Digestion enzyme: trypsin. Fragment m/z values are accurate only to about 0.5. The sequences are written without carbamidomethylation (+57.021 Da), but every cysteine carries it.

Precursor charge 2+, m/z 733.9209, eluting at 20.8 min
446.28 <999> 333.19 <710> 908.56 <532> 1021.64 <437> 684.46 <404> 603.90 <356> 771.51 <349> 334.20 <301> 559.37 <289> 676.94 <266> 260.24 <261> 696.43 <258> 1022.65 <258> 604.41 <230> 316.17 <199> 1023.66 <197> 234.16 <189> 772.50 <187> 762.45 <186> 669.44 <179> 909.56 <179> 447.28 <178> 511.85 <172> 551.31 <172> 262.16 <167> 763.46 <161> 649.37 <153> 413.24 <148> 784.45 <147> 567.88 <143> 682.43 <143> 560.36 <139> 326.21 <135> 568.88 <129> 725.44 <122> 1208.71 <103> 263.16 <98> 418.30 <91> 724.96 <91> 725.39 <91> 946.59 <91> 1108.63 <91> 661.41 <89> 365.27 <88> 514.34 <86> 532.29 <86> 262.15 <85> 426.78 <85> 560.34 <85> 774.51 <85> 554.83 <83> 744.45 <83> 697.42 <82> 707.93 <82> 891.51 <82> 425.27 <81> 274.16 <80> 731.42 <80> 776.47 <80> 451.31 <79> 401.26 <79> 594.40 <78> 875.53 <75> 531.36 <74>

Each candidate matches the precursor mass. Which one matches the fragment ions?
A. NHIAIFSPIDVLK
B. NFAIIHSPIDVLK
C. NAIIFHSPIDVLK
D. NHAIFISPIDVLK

B, which is NFAIIHSPIDVLK.

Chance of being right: 0.99
Peak assignments: 234.16 (a2), 260.24 (y2), 262.16 (b2), 316.17 (b3-NH3), 333.19 (b3), 418.30 (a4), 446.28 (b4), 447.28 (b4 M+1), 531.36 (a5), 559.37 (b5), 560.34 (b5 M+1), 567.88 (y10++), 594.40 (y11-H2O++), 676.94 (y12++), 684.46 (y6), 696.43 (b6), 697.42 (b6 M+1), 724.96 (p-H2O++), 771.51 (y7), 772.50 (y7 M+1), 891.51 (y8-NH3), 908.56 (y8), 909.56 (y8 M+1), 1021.64 (y9), 1022.65 (y9 M+1), 1108.63 (b10)